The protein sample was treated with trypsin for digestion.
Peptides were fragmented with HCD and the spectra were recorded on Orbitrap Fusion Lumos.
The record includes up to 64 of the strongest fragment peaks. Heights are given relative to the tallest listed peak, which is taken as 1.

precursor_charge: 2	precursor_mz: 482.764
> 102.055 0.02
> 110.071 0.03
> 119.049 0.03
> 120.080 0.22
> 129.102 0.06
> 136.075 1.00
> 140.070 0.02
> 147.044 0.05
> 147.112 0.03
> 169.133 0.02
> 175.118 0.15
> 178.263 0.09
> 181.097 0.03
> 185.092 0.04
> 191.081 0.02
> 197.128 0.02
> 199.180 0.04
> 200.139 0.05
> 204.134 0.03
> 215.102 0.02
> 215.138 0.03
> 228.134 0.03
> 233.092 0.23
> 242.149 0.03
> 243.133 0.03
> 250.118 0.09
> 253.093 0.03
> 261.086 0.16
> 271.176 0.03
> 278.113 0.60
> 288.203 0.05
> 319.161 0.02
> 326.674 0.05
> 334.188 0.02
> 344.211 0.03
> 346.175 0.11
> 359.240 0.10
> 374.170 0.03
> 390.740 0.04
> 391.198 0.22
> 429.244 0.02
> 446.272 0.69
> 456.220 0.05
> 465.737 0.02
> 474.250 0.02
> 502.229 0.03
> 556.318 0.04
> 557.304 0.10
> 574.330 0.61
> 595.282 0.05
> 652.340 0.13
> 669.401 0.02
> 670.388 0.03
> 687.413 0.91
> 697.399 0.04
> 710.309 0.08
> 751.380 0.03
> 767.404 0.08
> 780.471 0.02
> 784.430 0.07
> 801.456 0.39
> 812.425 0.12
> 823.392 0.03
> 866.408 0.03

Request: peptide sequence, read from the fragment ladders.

A neutral mass of 963.513 Da follows from the precursor at m/z 482.764 with charge 2+.

In the y series, reading runs from the C-terminus and begins at water plus a proton (19.018):
y1 175.118: +156.100 = R
y2 288.203: +113.085 = L/I
y3 359.240: +71.037 = A
y4 446.272: +87.032 = S
y5 574.330: +128.058 = Q
y6 687.413: +113.083 = L/I
y7 801.456: +114.043 = N
Final y -> MH+: 163.06 = Y

The b-ion series, read from the N-terminus, with a start of 1.007 (one proton):
b2 278.113: +277.106 = a gap that could be N + Y
b3 391.198: +113.085 = L/I

For the matched peptide, YNLQSALR, the calculated mass is 963.514 Da. The masses do not tell L from I, so that choice is not read from the ladders.

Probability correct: 99%
Matched peaks:
imm. Y	136.075
y1	175.118
internal-NL-CO	200.139
internal-NL	228.134
internal-LQ	242.149
a2	250.118
b2-NH3	261.086
y2-NH3	271.176
b2	278.113
y2	288.203
y6²⁺	344.211
y3	359.240
b3-NH3	374.170
b3	391.198
y4-NH3	429.244
y4	446.272
prec-NH3²⁺	474.250
b4-NH3	502.229
y5-H2O	556.318
y5-NH3	557.304
y5	574.330
y6-H2O	669.401
y6-NH3	670.388
y6	687.413
y7-NH3	784.430
y7	801.456